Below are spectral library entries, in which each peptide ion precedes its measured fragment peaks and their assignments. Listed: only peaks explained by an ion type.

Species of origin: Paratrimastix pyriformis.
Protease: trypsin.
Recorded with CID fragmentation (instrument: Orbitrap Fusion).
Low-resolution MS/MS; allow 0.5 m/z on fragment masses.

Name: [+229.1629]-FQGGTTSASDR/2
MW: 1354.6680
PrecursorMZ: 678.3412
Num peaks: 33
273.23 6 y2-NH3
349.27 11 a1
360.39 9 y7-H2O^2+ or y3-NH3
377.30 29 b1 or y3
431.33 2 y4-NH3
448.23 4 y4
477.33 6 a2
505.31 25 b2
535.26 6 y5
562.22 8 b3
619.25 10 b4
620.35 1 b4 iso1
636.30 5 y6
637.20 2 y6 iso1
669.42 100 precursor-H2O^2+
692.41 3 a5
720.39 15 b5
737.27 3 y7
738.35 1 y7 iso1
777.41 3 y8-NH3
794.37 8 y8
821.50 13 b6
851.36 30 y9
890.46 6 b7-H2O
908.51 13 b7
909.59 2 b7 iso1
961.46 11 b8-H2O or y10-H2O
962.43 12 y10-NH3 or b8-NH3
979.57 51 y10 or b8
1066.64 11 b9
1163.61 5 b10-H2O
1181.67 79 b10
1182.57 11 b10 iso1
Conf.: 99%

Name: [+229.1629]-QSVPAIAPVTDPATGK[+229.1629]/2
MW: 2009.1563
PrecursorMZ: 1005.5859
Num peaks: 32
417.32 6 a2
427.37 5 b2-H2O
433.26 2 y2
445.36 18 b2
516.28 12 a3 or y3-H2O
526.28 9 b3-H2O
527.15 2 b3-H2O iso1
534.36 4 y3
544.32 48 b3
545.26 5 b3 iso1
702.43 100 y5
703.47 8 y5 iso1
712.31 8 b5
734.09 2 y13^2+
817.60 3 y6
825.46 23 b6
826.34 7 b6 iso1
896.61 38 b7
918.44 7 y7
996.45 9 precursor-H2O^2+
1092.75 2 b9
1114.73 39 y9
1115.73 3 y9 iso1
1167.64 3 y10-H2O
1185.87 30 y10
1298.94 6 y11
1308.91 61 b11
1309.98 6 b11 iso1
1369.89 3 y12
1467.06 77 y13
1468.13 5 y13 iso1
1653.02 3 y15
Conf.: 99%

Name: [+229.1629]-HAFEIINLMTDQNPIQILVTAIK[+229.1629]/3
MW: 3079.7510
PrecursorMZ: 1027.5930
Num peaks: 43
376.30 36 y1
377.18 6 y1 iso1
414.41 4 b5^2+
489.36 41 y2
528.06 10 b7^2+
560.36 34 y3
561.38 8 y3 iso1
584.32 12 b8^2+
661.62 60 y4
663.09 8 y10^2+
758.08 10 b11^2+
760.48 34 y5
761.62 13 y5 iso1
821.97 12 b12^2+
827.43 8 b5
873.44 37 y6
874.28 26 y6 iso1
879.20 35 b13^2+
927.65 11 b14^2+
940.60 9 b6
975.10 8 b15-H2O^2+
984.15 14 b15^2+
986.71 19 y7
987.76 11 y7 iso1
1096.70 6 y8-H2O
1104.69 44 b17^2+
1114.90 14 y8
1115.86 5 y8 iso1
1161.07 20 b18^2+
1167.66 4 b8
1211.12 100 b19^2+
1261.53 16 b20^2+
1287.71 27 b21-H2O^2+
1307.94 7 y10-NH3
1324.90 20 y10
1325.88 21 y10 iso1
1353.59 53 b22^2+
1399.88 6 b10
1439.01 12 y11
1514.85 9 b11
1756.92 13 b13
1757.84 8 b13 iso1
1783.08 7 y14
Conf.: 99%

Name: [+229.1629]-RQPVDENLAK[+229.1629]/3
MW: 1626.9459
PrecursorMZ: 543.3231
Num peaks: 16
376.30 13 y1
386.30 4 b1
413.38 100 b5^2+
447.38 25 y2
448.36 2 y2 iso1
477.90 16 b6^2+
497.34 5 b2-NH3
498.38 2 b2-NH3 iso1
514.36 2 b2
534.76 20 b7^2+
537.74 16 precursor-H2O^3+
560.44 12 y3
591.31 14 b8^2+
626.89 9 b9^2+
674.43 8 y4
803.61 28 y5
Conf.: 99%

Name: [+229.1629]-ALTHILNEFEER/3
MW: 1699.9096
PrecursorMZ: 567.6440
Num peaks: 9
326.84 100 b4^2+
383.30 63 b5^2+
439.74 29 b6^2+
497.08 30 b7^2+
515.32 24 b3
652.40 57 b4
699.46 35 b10^2+
823.40 66 y6
936.54 63 y7
Conf.: 99%